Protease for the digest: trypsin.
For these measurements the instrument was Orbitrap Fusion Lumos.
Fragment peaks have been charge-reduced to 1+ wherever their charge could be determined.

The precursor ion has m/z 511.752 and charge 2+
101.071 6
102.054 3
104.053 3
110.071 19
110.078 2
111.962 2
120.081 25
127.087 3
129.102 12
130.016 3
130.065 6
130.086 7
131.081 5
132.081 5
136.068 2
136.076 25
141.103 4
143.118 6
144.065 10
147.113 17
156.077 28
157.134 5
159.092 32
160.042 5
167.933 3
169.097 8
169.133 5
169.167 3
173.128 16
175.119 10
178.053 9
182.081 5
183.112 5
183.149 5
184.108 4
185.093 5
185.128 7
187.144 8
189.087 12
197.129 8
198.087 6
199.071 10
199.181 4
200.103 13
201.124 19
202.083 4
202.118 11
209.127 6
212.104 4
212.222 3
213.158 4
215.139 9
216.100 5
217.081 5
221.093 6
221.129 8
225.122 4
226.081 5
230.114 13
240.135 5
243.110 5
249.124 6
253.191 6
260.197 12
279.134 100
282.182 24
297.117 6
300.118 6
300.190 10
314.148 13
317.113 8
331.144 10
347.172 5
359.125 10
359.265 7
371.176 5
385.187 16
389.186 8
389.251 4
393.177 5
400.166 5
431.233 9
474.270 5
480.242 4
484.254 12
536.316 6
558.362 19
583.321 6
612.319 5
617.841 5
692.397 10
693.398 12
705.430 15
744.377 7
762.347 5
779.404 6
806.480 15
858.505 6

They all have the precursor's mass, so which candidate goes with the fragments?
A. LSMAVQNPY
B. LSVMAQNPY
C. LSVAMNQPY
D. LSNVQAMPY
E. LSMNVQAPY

It's B: LSVMAQNPY. How many b and y ions does each candidate match? 5 for A, 7 for B, 5 for C, 4 for D and 4 for E.

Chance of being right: 0.99
Explained peaks:
imm(Q): 101.071
imm(M): 104.053
imm(Y): 136.076
a2: 173.128
y1: 182.081
b2-H2O: 183.112
b2: 201.124
y2: 279.134
b3-H2O: 282.182
b3: 300.190
int AQN: 314.148
int MAQ: 331.144
int SVMA: 389.186
y3: 393.177
b4: 431.233
b5-H2O: 484.254
b6-H2O: 612.319
b7: 744.377